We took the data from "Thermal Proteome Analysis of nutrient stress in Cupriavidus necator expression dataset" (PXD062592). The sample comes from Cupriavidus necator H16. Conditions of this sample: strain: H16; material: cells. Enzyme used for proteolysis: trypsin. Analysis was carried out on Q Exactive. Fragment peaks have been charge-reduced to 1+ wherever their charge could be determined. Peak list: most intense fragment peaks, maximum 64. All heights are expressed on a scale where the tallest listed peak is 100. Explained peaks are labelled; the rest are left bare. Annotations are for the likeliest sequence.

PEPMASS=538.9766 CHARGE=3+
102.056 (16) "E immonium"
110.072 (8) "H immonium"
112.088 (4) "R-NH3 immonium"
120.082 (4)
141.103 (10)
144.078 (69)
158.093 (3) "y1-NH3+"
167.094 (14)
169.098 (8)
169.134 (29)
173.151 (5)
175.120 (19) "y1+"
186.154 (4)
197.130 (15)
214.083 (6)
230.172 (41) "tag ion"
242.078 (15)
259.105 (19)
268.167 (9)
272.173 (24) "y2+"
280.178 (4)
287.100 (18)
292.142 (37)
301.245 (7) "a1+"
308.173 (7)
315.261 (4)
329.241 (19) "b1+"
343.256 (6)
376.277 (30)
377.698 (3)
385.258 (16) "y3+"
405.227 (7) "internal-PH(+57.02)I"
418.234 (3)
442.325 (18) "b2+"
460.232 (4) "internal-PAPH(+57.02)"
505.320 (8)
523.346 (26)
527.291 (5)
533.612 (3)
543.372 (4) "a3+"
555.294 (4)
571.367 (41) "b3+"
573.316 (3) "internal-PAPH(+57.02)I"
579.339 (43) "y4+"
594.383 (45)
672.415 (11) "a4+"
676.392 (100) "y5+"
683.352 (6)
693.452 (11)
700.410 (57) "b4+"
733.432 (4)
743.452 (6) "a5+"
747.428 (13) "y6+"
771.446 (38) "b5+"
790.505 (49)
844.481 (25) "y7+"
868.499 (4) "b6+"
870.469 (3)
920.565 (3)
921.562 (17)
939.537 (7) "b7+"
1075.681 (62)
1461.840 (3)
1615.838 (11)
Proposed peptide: (+229.16)-VIEEAPAPH(+57.02)IPR
ID confidence: 65%
Competing matches: (+229.16)-VLEEAPAPH(+57.02)IPR (confidence 25%)
I/L variants: identical fragment masses.